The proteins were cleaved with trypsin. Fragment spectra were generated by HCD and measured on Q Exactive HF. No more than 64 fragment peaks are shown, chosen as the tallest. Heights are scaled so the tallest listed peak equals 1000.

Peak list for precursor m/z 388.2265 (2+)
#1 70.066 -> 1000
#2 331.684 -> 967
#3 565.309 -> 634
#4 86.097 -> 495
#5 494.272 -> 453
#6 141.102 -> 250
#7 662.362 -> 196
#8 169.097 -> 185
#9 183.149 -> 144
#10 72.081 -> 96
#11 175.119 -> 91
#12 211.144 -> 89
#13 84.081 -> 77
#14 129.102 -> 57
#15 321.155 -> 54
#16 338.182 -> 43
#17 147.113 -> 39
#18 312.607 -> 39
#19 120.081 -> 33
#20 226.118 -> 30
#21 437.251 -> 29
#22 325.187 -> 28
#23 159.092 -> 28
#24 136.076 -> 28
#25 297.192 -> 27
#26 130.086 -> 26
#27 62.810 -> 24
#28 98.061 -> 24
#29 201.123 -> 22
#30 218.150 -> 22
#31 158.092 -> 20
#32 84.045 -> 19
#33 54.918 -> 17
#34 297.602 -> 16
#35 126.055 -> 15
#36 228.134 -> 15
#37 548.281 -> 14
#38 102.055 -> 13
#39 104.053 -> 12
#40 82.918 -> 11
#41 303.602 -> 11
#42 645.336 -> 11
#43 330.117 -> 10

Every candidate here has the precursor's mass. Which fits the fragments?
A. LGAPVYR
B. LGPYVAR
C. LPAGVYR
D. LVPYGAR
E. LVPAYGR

Option: C; peptide: LPAGVYR. In terms of matched b and y ions, the counts are 5 for A, 3 for B, 8 for C, 3 for D and 3 for E.

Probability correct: 0.99
Peaks accounted for: 70.07: P immonium, 72.08: V immonium, 86.10: L/I immonium, 136.08: Y immonium, 141.10: internal PA-CO, 158.09: y1-NH3, 169.10: internal PA, 175.12: y1, 183.15: a2, 211.14: b2, 226.12: internal PAG, 228.13: internal AGV, 321.16: y2-NH3, 325.19: internal PAGV, 331.68: y6 2+, 338.18: y2, 437.25: y3, 494.27: y4, 548.28: y5-NH3, 565.31: y5, 645.34: y6-NH3, 662.36: y6